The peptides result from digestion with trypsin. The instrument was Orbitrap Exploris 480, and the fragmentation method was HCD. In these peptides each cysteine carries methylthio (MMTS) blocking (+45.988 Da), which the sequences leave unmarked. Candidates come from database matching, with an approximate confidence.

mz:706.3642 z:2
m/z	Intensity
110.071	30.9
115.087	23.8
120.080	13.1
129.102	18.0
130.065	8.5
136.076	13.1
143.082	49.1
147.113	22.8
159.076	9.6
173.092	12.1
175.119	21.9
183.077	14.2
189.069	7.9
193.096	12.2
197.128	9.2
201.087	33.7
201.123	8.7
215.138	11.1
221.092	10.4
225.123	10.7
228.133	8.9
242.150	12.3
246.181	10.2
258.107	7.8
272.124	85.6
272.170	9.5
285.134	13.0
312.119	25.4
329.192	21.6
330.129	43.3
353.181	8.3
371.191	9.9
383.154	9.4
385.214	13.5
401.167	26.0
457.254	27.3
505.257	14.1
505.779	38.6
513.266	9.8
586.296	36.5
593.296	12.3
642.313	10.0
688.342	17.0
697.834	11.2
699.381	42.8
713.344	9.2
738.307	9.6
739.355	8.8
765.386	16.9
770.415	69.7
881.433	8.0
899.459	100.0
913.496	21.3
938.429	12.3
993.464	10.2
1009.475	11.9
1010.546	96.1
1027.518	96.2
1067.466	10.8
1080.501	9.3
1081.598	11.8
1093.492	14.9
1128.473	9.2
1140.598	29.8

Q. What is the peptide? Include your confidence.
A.
1. AAELQEALEQGPR | almost certain

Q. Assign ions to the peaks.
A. y8 at 899.459, y9 at 1027.518, b3 at 272.124, y7 at 770.415, b2 at 143.082, y6 at 699.381, y5 at 586.296, internal-AE at 201.087, y10 at 1140.598, y4 at 457.254, a2 at 115.087, y1 at 175.119, y3 at 329.192, internal-AE-H2O at 183.077, y9-H2O++ at 505.257, b4 at 385.214, internal-LQ at 242.150, internal-AE-CO at 173.092, b6 at 642.313, internal-ELQ at 371.191, b5 at 513.266, y2 at 272.170, b7 at 713.344, internal-ELQ-H2O at 353.181, y8-H2O at 881.433, internal-QE at 258.107

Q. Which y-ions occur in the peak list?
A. y1, y2, y3, y4, y5, y6, y7, y8, y9 and y10.

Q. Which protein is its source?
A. GH3 domain containing (Ghdc, D3ZX06), residues 235 to 247.

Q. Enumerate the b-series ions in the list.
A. b2, b3, b4, b5, b6 and b7.